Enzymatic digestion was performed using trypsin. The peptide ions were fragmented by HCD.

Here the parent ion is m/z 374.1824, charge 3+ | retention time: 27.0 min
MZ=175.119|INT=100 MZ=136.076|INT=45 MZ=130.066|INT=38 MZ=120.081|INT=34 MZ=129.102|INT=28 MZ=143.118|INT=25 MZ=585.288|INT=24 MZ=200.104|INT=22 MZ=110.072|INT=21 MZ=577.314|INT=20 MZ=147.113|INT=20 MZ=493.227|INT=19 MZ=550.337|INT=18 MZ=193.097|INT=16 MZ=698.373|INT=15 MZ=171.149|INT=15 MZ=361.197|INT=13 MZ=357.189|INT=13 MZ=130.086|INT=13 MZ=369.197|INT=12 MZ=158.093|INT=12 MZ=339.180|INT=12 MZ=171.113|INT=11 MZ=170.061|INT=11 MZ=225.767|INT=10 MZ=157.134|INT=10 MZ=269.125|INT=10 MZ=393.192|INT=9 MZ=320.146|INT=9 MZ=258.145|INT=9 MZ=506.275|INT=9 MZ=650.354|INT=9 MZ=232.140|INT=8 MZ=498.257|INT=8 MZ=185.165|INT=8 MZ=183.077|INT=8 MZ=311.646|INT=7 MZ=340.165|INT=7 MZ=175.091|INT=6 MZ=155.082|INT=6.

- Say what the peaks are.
  * 175.119 = y1 +R
* 361.197 = y2 +W
* 498.257 = y3 +H
* 585.288 = y4 +S
* 698.373 = y5 +L
* 158.093 = y1-NH3
* 175.091 = a2
* 110.072 = imm. H
* 136.076 = imm. Y

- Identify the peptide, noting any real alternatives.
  {"MAGYLSHWR": 0.99}

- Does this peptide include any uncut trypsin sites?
  Zero.